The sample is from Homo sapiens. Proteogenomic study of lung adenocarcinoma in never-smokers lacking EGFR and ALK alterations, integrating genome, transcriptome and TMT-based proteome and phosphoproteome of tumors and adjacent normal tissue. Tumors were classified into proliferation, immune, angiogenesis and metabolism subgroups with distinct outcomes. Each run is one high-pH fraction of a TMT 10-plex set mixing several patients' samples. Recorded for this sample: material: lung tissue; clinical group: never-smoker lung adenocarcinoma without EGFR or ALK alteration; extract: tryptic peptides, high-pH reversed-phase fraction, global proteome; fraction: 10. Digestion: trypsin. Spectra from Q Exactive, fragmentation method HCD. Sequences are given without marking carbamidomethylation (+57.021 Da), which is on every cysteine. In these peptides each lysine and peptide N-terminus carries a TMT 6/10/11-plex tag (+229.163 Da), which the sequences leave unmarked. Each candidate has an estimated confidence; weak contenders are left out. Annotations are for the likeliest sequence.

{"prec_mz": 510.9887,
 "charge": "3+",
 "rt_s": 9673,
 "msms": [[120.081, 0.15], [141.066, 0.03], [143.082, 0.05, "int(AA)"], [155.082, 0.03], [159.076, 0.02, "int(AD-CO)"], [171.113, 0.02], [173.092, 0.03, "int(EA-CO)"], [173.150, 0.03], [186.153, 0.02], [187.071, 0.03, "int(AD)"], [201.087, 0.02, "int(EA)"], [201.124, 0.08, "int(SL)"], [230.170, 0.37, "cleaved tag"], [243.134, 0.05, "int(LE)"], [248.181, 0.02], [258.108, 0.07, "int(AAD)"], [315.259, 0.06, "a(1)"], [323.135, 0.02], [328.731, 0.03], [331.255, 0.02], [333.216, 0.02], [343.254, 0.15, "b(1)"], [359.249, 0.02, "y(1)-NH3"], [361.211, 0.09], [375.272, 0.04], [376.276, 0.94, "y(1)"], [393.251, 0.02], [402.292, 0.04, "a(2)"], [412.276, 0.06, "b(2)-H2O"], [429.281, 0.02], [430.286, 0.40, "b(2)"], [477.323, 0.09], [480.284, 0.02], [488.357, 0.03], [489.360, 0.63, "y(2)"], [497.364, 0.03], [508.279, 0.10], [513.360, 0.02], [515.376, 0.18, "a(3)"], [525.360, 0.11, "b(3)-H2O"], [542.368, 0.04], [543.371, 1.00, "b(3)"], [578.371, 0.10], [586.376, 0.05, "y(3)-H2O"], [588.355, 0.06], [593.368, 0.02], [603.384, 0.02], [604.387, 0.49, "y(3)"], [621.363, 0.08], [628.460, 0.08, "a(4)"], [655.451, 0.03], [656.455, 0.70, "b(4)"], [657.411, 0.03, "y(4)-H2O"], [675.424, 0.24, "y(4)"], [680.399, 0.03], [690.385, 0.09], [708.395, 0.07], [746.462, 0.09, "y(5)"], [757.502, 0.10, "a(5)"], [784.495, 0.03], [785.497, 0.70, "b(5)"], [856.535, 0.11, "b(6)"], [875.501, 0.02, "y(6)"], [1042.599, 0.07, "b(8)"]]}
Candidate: LSLLEAADLK (very high, 99%)
Bonds covered: 9 of 9
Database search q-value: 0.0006
Protein match: Periostin (POSTN, Q15063)
Location: 513-522
Species: Homo sapiens
Observed mass: 1529.944 Da
Cleavage: one end was not made by the enzyme
Order not fixed by the main ion series: none